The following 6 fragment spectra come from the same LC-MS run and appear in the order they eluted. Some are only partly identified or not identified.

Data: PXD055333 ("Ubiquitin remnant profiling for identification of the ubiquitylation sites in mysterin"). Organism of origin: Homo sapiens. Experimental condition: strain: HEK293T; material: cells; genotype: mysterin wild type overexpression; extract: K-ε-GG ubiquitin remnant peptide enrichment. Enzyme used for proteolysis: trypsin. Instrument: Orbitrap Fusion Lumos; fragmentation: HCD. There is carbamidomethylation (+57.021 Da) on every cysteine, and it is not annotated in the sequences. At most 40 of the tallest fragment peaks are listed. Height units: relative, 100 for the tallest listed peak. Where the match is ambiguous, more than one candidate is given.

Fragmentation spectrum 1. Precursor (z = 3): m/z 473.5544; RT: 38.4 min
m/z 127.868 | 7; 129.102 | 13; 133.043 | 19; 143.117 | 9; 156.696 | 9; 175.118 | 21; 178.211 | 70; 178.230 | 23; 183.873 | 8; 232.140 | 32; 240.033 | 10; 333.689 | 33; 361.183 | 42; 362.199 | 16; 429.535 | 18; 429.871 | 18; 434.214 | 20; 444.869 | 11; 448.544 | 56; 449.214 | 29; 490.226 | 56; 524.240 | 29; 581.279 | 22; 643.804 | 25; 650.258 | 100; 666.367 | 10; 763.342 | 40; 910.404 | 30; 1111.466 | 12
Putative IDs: {"EK(+114.04)HFLCEEGR": "almost certain"}
Precursor mass error: +0.4 ppm; Explained intensity: 47%; Residues the ladder does not order: E1-K2
Labelled peaks:
133.043: imm. C(cam)
175.118: y1
232.140: y2
361.183: y3
490.226: y4
524.240: y8^2+
650.258: y5
763.342: y6
910.404: y7

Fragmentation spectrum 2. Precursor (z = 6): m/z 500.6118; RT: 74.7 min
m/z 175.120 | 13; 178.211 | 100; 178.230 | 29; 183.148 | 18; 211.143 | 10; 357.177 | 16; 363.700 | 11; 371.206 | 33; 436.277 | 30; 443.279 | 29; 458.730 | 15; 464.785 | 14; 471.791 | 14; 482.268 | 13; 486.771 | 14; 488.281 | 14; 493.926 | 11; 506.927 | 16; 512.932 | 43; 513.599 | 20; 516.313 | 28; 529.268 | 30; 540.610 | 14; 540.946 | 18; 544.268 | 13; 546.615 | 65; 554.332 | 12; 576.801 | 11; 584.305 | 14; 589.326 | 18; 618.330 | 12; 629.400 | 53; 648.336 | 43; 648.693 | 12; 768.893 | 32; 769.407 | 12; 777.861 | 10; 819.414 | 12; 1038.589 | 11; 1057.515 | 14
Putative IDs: {"QDLVK(+114.04)AGVLPLLTGAITHHGHHTDVVR": "highly likely"}
Precursor mass error: +0.4 ppm; Explained intensity: 39%; Residues the ladder does not order: Q1-L3, V4-A6, G7-L9, P10-L11, A15-H18, H19-H21, D24-V26
Labelled peaks:
175.120: y1
357.177: b3
363.700: y6^2+
371.206: int K(+114.04)AG
488.281: y4
493.926: y13^3+
512.932: y14^3+
529.268: y9^2+
546.615: y15^3+
584.305: y16^3+
589.326: y5
768.893: y14^2+
769.407: b6
819.414: y15^2+
1038.589: b9
1057.515: y9

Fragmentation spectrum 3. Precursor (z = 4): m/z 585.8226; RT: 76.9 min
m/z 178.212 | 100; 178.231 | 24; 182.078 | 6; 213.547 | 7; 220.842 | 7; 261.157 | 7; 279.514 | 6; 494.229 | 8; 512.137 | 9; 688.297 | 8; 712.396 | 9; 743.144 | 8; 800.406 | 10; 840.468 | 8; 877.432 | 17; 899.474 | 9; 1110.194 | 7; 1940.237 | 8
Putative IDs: {"ELNHPNIVK(+114.04)LLDVIHTENK": "about even"}
Labelled peaks:
261.157: y2
494.229: b4
688.297: b6-NH3
712.396: y11^2+
800.406: b7-H2O
840.468: y7
899.474: b8-H2O

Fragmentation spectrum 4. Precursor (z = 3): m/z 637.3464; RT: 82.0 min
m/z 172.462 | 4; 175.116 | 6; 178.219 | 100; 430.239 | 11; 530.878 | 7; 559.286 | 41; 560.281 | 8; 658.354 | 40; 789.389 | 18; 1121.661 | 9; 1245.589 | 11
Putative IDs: {"VPILK(+114.04)PMDLMVEASPR": "highly likely"}
Precursor mass error: +0.4 ppm; Explained intensity: 53%; Residues the ladder does not order: V1-K5, P6-L9, A13-P15
Labelled peaks:
175.116: y1
430.239: y4
559.286: y5
658.354: y6
789.389: y7
1121.661: b9
1245.589: y11

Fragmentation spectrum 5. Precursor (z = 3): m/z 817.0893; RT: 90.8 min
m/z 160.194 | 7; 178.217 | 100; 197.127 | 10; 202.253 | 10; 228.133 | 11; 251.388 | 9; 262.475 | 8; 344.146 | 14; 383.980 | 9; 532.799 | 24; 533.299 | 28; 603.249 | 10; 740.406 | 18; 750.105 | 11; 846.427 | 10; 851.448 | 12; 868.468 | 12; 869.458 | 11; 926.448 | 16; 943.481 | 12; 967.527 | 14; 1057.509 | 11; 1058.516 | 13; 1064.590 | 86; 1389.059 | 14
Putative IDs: {"LSCQNLGAVLDDVPVQGFFK(+114.04)K": "highly likely"}
Precursor mass error: -0.4 ppm; Explained intensity: 56%; Residues the ladder does not order: L1-N5, L6-V9, L10-V13, G17-K21
Labelled peaks:
197.127: int VP
228.133: int NL
344.146: int LDD
532.799: y8^2+
533.299: y8^2+ isotope
603.249: b5
740.406: y5
851.448: y6-NH3
868.468: y6
926.448: b9-NH3
943.481: b9
967.527: y7
1064.590: y8

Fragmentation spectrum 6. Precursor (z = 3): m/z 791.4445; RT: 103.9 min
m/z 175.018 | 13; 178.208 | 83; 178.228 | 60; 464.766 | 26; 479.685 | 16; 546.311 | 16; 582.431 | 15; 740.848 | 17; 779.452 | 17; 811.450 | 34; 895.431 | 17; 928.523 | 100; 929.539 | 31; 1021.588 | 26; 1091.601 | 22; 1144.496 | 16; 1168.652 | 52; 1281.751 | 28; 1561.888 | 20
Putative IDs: {"SAFLAAHIPLFLYPFLHTVSK": "highly likely"}
Precursor mass error: +1.0 ppm; Explained intensity: 51%; Residues the ladder does not order: S1-I8, P9-L10, P14-K21
Labelled peaks:
464.766: y8^2+
811.450: b8
928.523: y8
1021.588: b10
1091.601: y9
1168.652: b11
1281.751: b12
1561.888: y13